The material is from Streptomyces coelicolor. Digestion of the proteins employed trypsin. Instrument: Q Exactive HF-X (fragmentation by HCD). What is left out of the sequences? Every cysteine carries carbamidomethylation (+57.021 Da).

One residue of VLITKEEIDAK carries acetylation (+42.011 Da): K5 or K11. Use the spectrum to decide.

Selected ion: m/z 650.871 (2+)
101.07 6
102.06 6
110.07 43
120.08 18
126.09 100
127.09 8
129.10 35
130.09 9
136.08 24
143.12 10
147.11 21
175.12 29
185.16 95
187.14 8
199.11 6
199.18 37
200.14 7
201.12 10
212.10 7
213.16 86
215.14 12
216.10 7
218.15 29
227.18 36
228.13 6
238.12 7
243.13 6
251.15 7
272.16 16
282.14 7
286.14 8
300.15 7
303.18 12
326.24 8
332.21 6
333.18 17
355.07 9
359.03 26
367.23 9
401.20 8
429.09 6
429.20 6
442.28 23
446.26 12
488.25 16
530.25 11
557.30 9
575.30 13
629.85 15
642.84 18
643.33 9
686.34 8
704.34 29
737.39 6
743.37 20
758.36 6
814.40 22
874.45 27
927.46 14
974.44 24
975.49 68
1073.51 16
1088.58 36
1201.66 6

Site: K5. Peptide: VLITK[+42.0106]EEIDAK. When tested against y(1) at 147.11, y(2) at 218.15 and y(6) at 704.34, the placement at K5 holds and the placement at K11 does not.

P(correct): 99%
Assigned peaks: {"imm. E": 102.06, "imm. K(ac)-NH3": 126.09, "y(1)-H2O": 129.10, "y(1)-NH3": 130.09, "imm. K(ac)": 143.12, "y(1)": 147.11, "a(2)": 185.16, "internal-IT-CO": 187.14, "internal-LI-CO": 199.18, "y(2)-H2O": 200.14, "y(2)-NH3": 201.12, "b(2)": 213.16, "internal-IT": 215.14, "y(2)": 218.15, "internal-LI": 227.18, "internal-EI": 243.13, "internal-TK[+42.0106]": 272.16, "internal-K[+42.0106]E-H2O": 282.14, "internal-K[+42.0106]E": 300.15, "b(3)": 326.24, "y(3)": 333.18, "internal-TK[+42.0106]E": 401.20, "internal-K[+42.0106]EE": 429.20, "y(4)": 446.26, "y(8)^2": 488.25, "internal-TK[+42.0106]EE": 530.25, "y(5)": 575.30, "y(6)-H2O": 686.34, "y(6)": 704.34, "y(7)": 874.45, "y(8)": 975.49, "y(9)": 1088.58, "y(10)": 1201.66}